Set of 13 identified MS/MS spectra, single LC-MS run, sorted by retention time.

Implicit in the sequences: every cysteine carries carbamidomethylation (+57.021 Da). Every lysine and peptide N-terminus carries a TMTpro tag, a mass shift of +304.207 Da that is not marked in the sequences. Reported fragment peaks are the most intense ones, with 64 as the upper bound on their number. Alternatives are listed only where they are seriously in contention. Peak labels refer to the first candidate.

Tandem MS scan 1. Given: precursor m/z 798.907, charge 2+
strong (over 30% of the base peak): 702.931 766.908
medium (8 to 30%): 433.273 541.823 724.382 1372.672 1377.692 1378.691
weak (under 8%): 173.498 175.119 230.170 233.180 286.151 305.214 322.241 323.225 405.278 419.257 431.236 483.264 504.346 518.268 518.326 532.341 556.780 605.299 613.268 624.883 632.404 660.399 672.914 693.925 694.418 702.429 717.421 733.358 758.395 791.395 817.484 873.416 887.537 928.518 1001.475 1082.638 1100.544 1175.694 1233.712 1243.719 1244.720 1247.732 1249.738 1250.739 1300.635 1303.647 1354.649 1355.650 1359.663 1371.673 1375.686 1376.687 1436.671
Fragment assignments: y1 (175.119) | y3 (431.236) | y4 (518.268) | y5 (605.299) | y6 (733.358) | b1 (433.273) | b2 (532.341) | b3 (660.399) | b4 (717.421) | y2-NH3 (286.151) | y8-CH4SO (873.416) | y9-CH4SO (1001.475) | y10-CH4SO (1100.544) | b6-CH4SO (928.518) | a1 (405.278) | a2 (504.346) | a3 (632.404) | precursor-CH4SO²⁺ (766.908) | tag ion (305.214)
ID: QVQGM[+15.9949]QSSQQR (confidence 90%)
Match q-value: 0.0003

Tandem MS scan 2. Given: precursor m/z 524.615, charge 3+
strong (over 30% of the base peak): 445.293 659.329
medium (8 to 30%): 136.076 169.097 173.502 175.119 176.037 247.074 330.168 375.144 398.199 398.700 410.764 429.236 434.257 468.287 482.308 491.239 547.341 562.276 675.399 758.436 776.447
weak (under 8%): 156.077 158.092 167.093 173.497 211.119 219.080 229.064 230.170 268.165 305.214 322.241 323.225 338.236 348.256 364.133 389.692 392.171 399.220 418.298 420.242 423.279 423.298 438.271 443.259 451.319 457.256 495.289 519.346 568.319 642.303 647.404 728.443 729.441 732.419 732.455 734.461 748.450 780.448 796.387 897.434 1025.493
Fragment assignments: y1 (175.119) | y3 (392.171) | y4 (491.239) | y5 (562.276) | y6 (659.329) | y6²⁺ (330.168) | y7 (796.387) | y7²⁺ (398.700) | y8 (897.434) | y9 (1025.493) | b1 (434.257) | b2 (547.341) | b3 (675.399) | b4 (776.447) | b5²⁺ (457.256) | y1-NH3 (158.092) | y3-NH3 (375.144) | y6-NH3 (642.303) | b4-H2O (758.436) | a2 (519.346) | a3 (647.404) | a4 (748.450) | internal-PA (169.097) | internal-PAV (268.165) | tag ion (305.214)
ID: ELQTHPAVCGR (confidence 99%)
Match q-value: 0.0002

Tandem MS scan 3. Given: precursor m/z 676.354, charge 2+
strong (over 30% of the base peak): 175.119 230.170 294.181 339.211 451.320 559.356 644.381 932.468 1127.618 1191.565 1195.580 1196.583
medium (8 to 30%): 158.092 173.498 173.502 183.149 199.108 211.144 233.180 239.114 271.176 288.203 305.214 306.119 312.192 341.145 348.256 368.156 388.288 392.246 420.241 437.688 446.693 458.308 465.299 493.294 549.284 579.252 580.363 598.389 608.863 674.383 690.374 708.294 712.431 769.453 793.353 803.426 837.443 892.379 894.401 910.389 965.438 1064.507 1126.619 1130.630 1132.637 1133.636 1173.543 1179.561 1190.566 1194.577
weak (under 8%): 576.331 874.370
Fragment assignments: y1 (175.119) | y2 (288.203) | y4 (458.308) | y5 (559.356) | y6 (674.383) | y7 (803.426) | y8 (932.468) | b1 (420.241) | b2 (549.284) | b4 (793.353) | b5 (894.401) | b6 (965.438) | b7 (1064.507) | y1-NH3 (158.092) | y2-NH3 (271.176) | a1 (392.246) | tag ion (305.214)
ID: DEEDTAVLR (confidence 99%)
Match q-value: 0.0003

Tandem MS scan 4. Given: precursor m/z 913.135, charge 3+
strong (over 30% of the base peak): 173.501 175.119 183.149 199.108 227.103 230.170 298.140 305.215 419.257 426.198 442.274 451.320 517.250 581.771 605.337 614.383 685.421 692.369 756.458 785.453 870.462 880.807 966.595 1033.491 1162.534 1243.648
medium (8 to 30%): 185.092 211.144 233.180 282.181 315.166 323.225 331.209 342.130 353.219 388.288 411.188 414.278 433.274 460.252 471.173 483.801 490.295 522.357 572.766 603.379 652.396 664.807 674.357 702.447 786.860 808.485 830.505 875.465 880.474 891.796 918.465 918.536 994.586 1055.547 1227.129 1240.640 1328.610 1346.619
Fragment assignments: y1 (451.320) | y2 (614.383) | y3 (685.421) | y4 (756.458) | y6 (966.595) | y6²⁺ (483.801) | b1 (442.274) | b2 (605.337) | b3 (692.369) | b5 (918.465) | b6 (1033.491) | b6²⁺ (517.250) | b7 (1162.534) | b7²⁺ (581.771) | b9 (1346.619) | b11²⁺ (786.860) | b3-H2O (674.357) | b7-H2O²⁺ (572.766) | b9-H2O (1328.610) | b9-H2O²⁺ (664.807) | a1 (414.278) | internal-PI-CO (183.149) | internal-SP (185.092) | internal-PE-CO (199.108) | internal-PI (211.144) | internal-PE (227.103) | internal-PIA (282.181) | internal-PEA (298.140) | internal-PED (342.130) | internal-PIAA (353.219) | internal-EPSP (411.188) | internal-PEAQ (426.198) | internal-PEDE (471.173) | tag ion (305.215)
ID: HYSPEDEPSPEAQPIAAYK (confidence 99%)
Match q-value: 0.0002

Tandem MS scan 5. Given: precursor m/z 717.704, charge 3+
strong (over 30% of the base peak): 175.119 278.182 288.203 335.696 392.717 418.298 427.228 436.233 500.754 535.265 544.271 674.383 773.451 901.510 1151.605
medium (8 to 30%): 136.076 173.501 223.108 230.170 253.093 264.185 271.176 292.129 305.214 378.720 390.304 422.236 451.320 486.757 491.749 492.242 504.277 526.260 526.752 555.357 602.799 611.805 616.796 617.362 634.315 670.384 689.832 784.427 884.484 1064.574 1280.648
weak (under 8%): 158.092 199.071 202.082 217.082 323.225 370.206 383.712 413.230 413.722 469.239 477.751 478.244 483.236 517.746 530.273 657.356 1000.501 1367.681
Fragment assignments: y1 (175.119) | y2 (288.203) | y4 (504.277) | y5 (617.362) | y6 (674.383) | y7 (773.451) | y8 (901.510) | y9 (1064.574) | y10 (1151.605) | y11 (1280.648) | y12 (1367.681) | b1 (418.298) | b2 (555.357) | b2²⁺ (278.182) | b3 (670.384) | b3²⁺ (335.696) | b4 (784.427) | b4²⁺ (392.717) | b5²⁺ (436.233) | b6 (1000.501) | b6²⁺ (500.754) | b7²⁺ (544.271) | b9²⁺ (689.832) | y1-NH3 (158.092) | y2-NH3 (271.176) | y6-NH3 (657.356) | y7-NH3²⁺ (378.720) | y8-NH3 (884.484) | b4-H2O²⁺ (383.712) | b5-H2O²⁺ (427.228) | b6-H2O²⁺ (491.749) | b6-NH3²⁺ (492.242) | b7-H2O²⁺ (535.265) | b8-H2O²⁺ (616.796) | a1 (390.304) | internal-SE-H2O (199.071) | internal-NS (202.082) | internal-SE (217.082) | internal-HD (253.093) | internal-YQ (292.129) | immonium Y (136.076) | tag ion (305.214)
ID: IHDNSESYQVGLSELR (confidence 99%)
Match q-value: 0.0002

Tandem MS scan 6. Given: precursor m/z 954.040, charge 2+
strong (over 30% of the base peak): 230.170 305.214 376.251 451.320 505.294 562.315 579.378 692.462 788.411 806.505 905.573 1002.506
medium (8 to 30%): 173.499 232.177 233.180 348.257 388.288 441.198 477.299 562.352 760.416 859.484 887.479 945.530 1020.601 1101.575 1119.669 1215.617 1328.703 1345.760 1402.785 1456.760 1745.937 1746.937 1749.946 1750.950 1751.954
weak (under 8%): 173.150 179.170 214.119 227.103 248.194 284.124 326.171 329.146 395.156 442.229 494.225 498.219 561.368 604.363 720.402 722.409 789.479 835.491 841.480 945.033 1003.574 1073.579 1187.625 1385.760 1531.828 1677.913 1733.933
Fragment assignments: y1 (451.320) | y2 (579.378) | y3 (692.462) | y4 (806.505) | y5 (905.573) | y6 (1020.601) | y7 (1119.669) | y9 (1345.760) | y10 (1402.785) | y11 (1531.828) | b1 (376.251) | b2 (505.294) | b3 (562.315) | b5 (788.411) | b6 (887.479) | b7 (1002.506) | b8 (1101.575) | b9 (1215.617) | b10 (1328.703) | b11 (1456.760) | y2-H2O (561.368) | y2-NH3 (562.352) | y4-NH3 (789.479) | y6-NH3 (1003.574) | y10-NH3 (1385.760) | a1 (348.257) | a2 (477.299) | a5 (760.416) | a6 (859.484) | a8 (1073.579) | a9 (1187.625) | precursor-H2O²⁺ (945.033) | precursor-NH3²⁺ (945.530) | internal-VN (214.119) | internal-PE (227.103) | internal-EGP (284.124) | internal-PEV (326.171) | internal-DVN (329.146) | internal-PEVD (441.198) | internal-DVNL (442.229) | tag ion (305.214)
ID: AEGPEVDVNLQK (confidence 99%)
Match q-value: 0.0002

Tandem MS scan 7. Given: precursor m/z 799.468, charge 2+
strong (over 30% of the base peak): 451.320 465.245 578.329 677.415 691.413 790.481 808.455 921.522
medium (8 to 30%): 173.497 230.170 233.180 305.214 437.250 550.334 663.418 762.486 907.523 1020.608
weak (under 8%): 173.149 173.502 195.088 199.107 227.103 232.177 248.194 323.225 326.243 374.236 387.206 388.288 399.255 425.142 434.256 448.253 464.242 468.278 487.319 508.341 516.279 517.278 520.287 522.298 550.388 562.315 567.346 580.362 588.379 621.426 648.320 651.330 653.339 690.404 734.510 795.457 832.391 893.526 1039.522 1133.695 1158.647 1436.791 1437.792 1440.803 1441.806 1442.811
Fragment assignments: y1 (451.320) | y2 (580.362) | y3 (677.415) | y4 (808.455) | y5 (907.523) | y6 (1020.608) | y7 (1133.695) | y7²⁺ (567.346) | b1 (465.245) | b2 (578.329) | b3 (691.413) | b4 (790.481) | b5 (921.522) | a1 (437.250) | a2 (550.334) | a3 (663.418) | a4 (762.486) | a5 (893.526) | internal-PE-CO (199.107) | internal-PE (227.103) | internal-IIV (326.243) | tag ion (305.214)
ID: CIIVMPEK (confidence 99%)
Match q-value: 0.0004

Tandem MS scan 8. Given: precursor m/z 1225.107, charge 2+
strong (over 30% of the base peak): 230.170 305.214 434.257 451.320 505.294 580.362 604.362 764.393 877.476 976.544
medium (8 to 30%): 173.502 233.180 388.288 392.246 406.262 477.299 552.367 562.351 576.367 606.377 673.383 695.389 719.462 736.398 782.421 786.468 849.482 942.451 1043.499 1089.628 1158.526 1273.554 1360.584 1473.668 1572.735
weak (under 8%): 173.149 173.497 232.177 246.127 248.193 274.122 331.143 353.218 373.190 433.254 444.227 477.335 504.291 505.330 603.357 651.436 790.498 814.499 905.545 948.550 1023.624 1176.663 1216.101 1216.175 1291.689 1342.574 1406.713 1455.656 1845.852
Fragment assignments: y1 (451.320) | y2 (580.362) | y3 (695.389) | y4 (782.421) | y5 (942.451) | y6 (1043.499) | y7 (1158.526) | y8 (1273.554) | y9 (1360.584) | y10 (1473.668) | y11 (1572.735) | y13 (1845.852) | b1 (434.257) | b2 (505.294) | b3 (604.362) | b4 (764.393) | b5 (877.476) | b6 (976.544) | b7 (1089.628) | b8 (1176.663) | b9 (1291.689) | b10 (1406.713) | y2-H2O (562.351) | y9-H2O (1342.574) | y10-H2O (1455.656) | a1 (406.262) | a2 (477.299) | a3 (576.367) | a4 (736.398) | a5 (849.482) | a6 (948.550) | precursor-H2O²⁺ (1216.101) | internal-CI-CO (246.127) | internal-CI (274.122) | internal-AVC (331.143) | internal-VCI (373.190) | internal-AVCI (444.227) | tag ion (305.214)
ID: EAVCIVLSDDTCSDEK (confidence 99%)
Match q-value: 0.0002

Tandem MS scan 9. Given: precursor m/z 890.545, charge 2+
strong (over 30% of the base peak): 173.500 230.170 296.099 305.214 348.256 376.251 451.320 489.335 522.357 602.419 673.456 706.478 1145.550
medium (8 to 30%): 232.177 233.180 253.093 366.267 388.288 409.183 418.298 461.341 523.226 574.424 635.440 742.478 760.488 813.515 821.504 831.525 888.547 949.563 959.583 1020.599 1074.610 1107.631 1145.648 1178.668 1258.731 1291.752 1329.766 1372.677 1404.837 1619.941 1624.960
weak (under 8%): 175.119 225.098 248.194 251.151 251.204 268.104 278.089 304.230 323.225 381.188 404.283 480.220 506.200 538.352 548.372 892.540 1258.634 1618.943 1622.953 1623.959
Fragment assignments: y1 (451.320) | y2 (522.357) | y3 (635.440) | y4 (706.478) | y5 (821.504) | y6 (892.540) | y7 (949.563) | y8 (1020.599) | y9 (1107.631) | y10 (1178.668) | y11 (1291.752) | y12 (1404.837) | b1 (376.251) | b2 (489.335) | b3 (602.419) | b4 (673.456) | b5 (760.488) | b6 (831.525) | b7 (888.547) | b8 (959.583) | b9 (1074.610) | b10 (1145.648) | b11 (1258.731) | b12 (1329.766) | b5-H2O (742.478) | b6-H2O (813.515) | a1 (348.256) | a2 (461.341) | a3 (574.424) | tag ion (305.214)
ID: ALIASAGADALAK (confidence 99%)
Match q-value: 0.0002

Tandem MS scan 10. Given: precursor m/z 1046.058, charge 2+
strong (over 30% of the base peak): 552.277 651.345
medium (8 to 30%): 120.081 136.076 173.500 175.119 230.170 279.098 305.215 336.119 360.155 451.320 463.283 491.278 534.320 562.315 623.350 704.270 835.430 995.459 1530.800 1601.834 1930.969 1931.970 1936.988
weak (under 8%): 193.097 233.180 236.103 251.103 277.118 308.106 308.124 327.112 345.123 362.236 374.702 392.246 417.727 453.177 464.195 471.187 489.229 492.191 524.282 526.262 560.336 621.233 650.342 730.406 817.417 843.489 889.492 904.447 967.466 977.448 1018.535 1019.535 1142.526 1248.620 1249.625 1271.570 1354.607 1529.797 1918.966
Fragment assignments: y1 (175.119) | y8 (889.492) | y9 (1018.535) | y11 (1248.620) | y14 (1529.797) | b1 (362.236) | b2 (491.278) | b3 (562.315) | b5 (730.406) | b6 (843.489) | a2 (463.283) | a3 (534.320) | tag ion (305.215) | y9 13C (1019.535)
ID: GEAPAITEETLCVGLAR (confidence 99%)
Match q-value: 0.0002

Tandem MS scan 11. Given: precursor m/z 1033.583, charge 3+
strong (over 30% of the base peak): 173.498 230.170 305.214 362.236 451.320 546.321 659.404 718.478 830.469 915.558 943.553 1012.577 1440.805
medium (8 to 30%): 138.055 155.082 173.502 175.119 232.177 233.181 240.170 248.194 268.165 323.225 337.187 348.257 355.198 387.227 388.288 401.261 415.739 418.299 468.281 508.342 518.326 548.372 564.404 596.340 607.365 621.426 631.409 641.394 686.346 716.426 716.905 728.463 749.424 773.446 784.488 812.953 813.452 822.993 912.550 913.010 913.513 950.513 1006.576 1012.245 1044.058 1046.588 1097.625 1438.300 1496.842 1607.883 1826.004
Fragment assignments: y1 (451.320) | y2 (564.404) | y3 (621.426) | y4 (718.478) | b1 (362.236) | b3 (546.321) | b4 (659.404) | b5 (716.426) | b6 (773.446) | b7 (830.469) | b8 (943.553) | b10 (1097.625) | y12-CH4SO (1496.842) | b4-H2O (641.394) | a3 (518.326) | a4 (631.409) | a8 (915.558) | precursor-CH4SO³⁺ (1012.245) | internal-GLP (268.165) | internal-PSIG (355.198) | internal-PGISI (468.281) | internal-PGISIQ (596.340) | tag ion (305.214)
ID: GPSIGGGLPGISIQGPEGNLQM[+15.9949]PGIK (confidence 90%)
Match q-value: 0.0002

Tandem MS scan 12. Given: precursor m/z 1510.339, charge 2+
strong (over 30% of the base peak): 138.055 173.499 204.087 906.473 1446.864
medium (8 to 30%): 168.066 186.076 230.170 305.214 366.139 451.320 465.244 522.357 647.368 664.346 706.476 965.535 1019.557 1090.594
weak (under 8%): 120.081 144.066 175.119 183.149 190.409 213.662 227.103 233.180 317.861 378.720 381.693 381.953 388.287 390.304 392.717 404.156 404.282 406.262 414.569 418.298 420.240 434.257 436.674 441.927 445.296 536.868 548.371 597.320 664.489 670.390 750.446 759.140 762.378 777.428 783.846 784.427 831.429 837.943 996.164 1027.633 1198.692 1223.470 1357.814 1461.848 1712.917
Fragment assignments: y1 (451.320) | y2 (522.357) | y4 (706.476) | y11 (1461.848) | y17²⁺ (965.535) | b1 (434.257) | b3 (664.346) | b4 (777.428) | b5 (906.473) | b6 (1019.557) | b7 (1090.594) | a1 (406.262) | tag ion (305.214)
ID: ETELELAPAAGTAPLSETEVALAK (confidence 90%)
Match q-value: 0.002

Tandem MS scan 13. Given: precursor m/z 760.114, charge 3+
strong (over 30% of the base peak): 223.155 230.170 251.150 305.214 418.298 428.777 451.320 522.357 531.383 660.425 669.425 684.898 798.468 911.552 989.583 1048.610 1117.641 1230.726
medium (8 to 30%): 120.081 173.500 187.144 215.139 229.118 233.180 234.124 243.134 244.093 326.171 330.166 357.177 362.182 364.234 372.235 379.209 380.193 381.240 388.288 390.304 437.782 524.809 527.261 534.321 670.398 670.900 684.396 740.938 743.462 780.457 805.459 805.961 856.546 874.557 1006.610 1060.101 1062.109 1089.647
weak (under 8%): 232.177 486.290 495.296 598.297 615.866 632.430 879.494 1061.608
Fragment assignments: y1 (451.320) | y2 (522.357) | y3 (669.425) | y4 (798.468) | y5 (911.552) | y6 (1048.610) | y6²⁺ (524.809) | b1 (418.298) | b2 (531.383) | b3 (660.425) | b5 (874.557) | b6 (989.583) | b7 (1117.641) | b8 (1230.726) | b9²⁺ (684.396) | b10²⁺ (740.938) | b11²⁺ (805.459) | y4-H2O (780.457) | b4-H2O (743.462) | b5-H2O (856.546) | a1 (390.304) | a3 (632.430) | a7 (1089.647) | internal-TI-CO (187.144) | internal-TI (215.139) | internal-LH-CO (223.155) | internal-ID (229.118) | internal-LE (243.134) | internal-DQ (244.093) | internal-LH (251.150) | internal-TID (330.166) | internal-IDQ (357.177) | internal-HLE-H2O (362.182) | internal-LHL (364.234) | internal-QLH (379.209) | internal-HLE (380.193) | internal-HLEF (527.261) | immonium F (120.081) | tag ion (305.214) | b9²⁺ 13C (684.898) | b11²⁺ 13C (805.961)
ID: LLETIDQLHLEFAK (confidence 99%)
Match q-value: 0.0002

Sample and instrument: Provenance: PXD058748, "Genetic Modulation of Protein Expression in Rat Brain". organism=Rattus norvegicus. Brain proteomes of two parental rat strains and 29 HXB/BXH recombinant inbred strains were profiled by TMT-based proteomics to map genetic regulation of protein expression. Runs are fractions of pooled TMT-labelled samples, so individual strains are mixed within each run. Protease: trypsin. The instrument in this experiment was Orbitrap Fusion; ions were fragmented by HCD.